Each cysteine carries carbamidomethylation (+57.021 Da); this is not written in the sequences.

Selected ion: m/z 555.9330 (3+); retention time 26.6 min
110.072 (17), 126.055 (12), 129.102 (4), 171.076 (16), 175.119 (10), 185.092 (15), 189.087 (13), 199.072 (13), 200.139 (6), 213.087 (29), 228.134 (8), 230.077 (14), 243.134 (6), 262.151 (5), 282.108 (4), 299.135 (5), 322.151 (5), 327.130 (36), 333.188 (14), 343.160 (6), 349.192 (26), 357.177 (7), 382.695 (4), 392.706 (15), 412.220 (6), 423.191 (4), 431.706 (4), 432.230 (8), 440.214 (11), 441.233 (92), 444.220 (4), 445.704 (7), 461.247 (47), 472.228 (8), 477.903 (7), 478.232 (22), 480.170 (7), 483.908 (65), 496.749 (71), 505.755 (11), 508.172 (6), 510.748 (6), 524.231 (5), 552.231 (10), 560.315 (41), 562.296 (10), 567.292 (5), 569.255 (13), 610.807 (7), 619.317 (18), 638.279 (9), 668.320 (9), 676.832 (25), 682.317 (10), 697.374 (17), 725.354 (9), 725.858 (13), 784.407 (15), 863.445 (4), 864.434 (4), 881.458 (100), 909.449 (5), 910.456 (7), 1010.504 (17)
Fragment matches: 175.12 is y1 +R, 262.15 is y2 +S, 333.19 is y3 +A, 461.25 is y4 +Q, 560.32 is y5 +V, 697.37 is y6 +H, 349.19 is y6^2+, 784.41 is y7 +S, 392.71 is y7^2+, 881.46 is y8 +P, 441.23 is y8^2+, 1010.50 is y9 +E, 505.76 is y9^2+, 562.30 is y10^2+ +L, 619.32 is y11^2+ +N, 676.83 is y12^2+ +D, 725.35 is y13^2+ +P, 483.91 is y13^3+, 444.22 is y4-NH3, 863.45 is y8-H2O, 864.43 is y8-NH3, 432.23 is y8-H2O^2+, 496.75 is y9-H2O^2+, 610.81 is y11-NH3^2+, 668.32 is y12-NH3^2+, 199.07 is b2-H2O, 638.28 is b6-H2O, 189.09 is a2, 185.09 is internal SP, 200.14 is internal NL-CO, 213.09 is internal PD, 228.13 is internal NL, 230.08 is internal DN, 243.13 is internal LE, 322.15 is internal PSH, 327.13 is internal PDN, 343.16 is internal DNL, 357.18 is internal NLE, 440.21 is internal PDNL, 569.26 is internal PDNLE, 110.07 is immonium H, 725.86 is y13^2+ isotope
Proposed peptide: Q[Deamidated]SPDNLEPSHVQASR
Match confidence: 98%
Elemental formula: C68H108N22O27 | Calculated monoisotopic mass: 1664.7754 Da | Precursor error: +1.0 ppm | Explained intensity: 84% | Backbone bonds with an ion: 13 of 14 | Protein's organism: Homo sapiens | Order not fixed by the main ion series: Q1-S2

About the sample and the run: Organism of origin: Homo sapiens. The digest was prepared with trypsin. MS/MS fragmentation: HCD.